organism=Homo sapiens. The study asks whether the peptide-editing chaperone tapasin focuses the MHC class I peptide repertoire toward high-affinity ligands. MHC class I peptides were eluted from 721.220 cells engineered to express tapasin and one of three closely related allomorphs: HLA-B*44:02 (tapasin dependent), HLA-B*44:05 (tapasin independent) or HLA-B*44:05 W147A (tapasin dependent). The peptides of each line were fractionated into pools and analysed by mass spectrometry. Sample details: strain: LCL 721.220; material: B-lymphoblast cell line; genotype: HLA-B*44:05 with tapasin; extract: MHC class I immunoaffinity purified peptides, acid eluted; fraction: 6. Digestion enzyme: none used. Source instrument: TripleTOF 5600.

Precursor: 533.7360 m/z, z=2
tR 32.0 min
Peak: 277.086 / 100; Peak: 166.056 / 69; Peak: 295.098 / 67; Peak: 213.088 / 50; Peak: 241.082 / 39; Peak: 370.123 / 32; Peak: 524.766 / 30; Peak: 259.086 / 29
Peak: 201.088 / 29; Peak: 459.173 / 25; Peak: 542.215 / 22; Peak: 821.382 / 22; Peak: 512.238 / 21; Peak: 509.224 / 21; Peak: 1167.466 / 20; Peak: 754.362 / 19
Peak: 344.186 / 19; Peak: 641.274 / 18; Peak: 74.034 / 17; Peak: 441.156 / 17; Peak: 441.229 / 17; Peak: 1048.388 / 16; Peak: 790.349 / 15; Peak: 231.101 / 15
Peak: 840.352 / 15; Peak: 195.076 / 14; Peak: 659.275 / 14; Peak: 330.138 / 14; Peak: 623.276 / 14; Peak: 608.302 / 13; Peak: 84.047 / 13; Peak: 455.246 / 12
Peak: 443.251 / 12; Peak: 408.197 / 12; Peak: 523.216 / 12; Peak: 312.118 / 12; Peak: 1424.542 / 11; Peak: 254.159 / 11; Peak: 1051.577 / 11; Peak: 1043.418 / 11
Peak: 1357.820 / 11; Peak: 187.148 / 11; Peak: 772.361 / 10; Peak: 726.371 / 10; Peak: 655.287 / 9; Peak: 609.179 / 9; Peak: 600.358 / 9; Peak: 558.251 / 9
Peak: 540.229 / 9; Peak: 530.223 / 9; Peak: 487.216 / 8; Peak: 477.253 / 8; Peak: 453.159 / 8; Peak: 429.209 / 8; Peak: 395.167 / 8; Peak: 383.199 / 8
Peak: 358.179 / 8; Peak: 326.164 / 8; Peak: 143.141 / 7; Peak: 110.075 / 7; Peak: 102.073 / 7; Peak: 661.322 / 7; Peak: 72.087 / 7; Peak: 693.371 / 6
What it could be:
  EEEAVTIEM(+15.99)	99%
Explained intensity: 47%
Backbone bonds with an ion: 4 of 8
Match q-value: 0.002
Taxon: Homo sapiens
Neutral mass: 1065.457 Da
Labelled peaks:
ion	m/z
y1	166.056
y2	295.098
y4	509.224
y5	608.302
b4	459.173
b5	558.251
b7	772.361
y2-18	277.086
y3-64	344.186
y6-18	661.322
b2-18	241.082
b3-18	370.123
b4-18	441.156
b5-18	540.229
b6-18	641.274
b7-18	754.362
a2	231.101
int. EA	201.088
int. VTIE	443.251